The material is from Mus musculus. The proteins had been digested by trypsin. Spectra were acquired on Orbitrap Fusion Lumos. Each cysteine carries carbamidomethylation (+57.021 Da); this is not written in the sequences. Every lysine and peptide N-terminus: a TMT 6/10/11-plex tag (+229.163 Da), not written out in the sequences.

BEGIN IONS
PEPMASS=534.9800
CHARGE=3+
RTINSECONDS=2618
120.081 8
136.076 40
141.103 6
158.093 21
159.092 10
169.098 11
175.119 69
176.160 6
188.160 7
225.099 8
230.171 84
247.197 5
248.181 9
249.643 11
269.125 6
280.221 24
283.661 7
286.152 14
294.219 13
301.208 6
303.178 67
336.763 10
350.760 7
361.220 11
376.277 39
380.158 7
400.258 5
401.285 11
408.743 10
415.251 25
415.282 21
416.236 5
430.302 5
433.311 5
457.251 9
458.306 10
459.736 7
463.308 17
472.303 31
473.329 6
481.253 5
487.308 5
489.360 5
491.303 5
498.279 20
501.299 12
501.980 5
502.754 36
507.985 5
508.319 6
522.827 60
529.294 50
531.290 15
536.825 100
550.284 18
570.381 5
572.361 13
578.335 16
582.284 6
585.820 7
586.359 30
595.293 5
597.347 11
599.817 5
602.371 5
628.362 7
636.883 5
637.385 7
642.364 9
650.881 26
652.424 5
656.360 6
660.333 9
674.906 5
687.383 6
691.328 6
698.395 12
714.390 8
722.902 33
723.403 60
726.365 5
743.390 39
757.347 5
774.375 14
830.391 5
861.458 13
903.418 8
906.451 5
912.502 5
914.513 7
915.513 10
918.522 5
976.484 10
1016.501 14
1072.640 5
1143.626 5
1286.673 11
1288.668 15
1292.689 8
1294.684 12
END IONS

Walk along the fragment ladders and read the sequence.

A precursor at m/z 534.9800 with charge 3+ means a neutral mass of 1601.918 Da.

y ladder from the C-terminus, baseline water + proton = 19.018:
y1 175.119: +156.101 = R
y2 303.178: +128.059 = Q
y4 531.290: +228.112 = a gap, perhaps D + L/I, or E + V, or M + P
y5 660.333: +129.043 = E
y6 774.375: +114.042 = N
y7 903.418: +129.043 = E
y8 1016.501: +113.083 = L/I
Interval from the last y ion to the full peptide (MH+): 586.42 = K(+229.16) with the terminal +229.16

Combined: KLENE(228.112 Da)QR. These steps give only the mass of each gap. L is written for L/I.

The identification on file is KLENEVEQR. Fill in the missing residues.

The gap of 228.112 is VE, calculated 228.111.
Its calculated mass is 1601.914 Da, and the precursor gives 1601.918.

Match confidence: 0.99
Assignments:
y1 175.12
y2 303.18
y4 531.29
y5 660.33
y6 774.38
y7 903.42
y8 1016.50
b1++ 294.22
b2++ 350.76
b3++ 415.28
b4++ 472.30
b5 1072.64
b5++ 536.83
b6++ 586.36
b7++ 650.88
y1-NH3 158.09
y2-NH3 286.15
y6-NH3 757.35
b7-NH3++ 642.36
intact tag 230.17
Another precursor seems to contribute: ANNVDYTVHSVR [z=3] - y3 361.22, b2 415.25, y4 498.28, b3 529.29, y5 597.35, b4 628.36, y6 698.40, b5 743.39, y7 861.46, b6 906.45, y8 976.48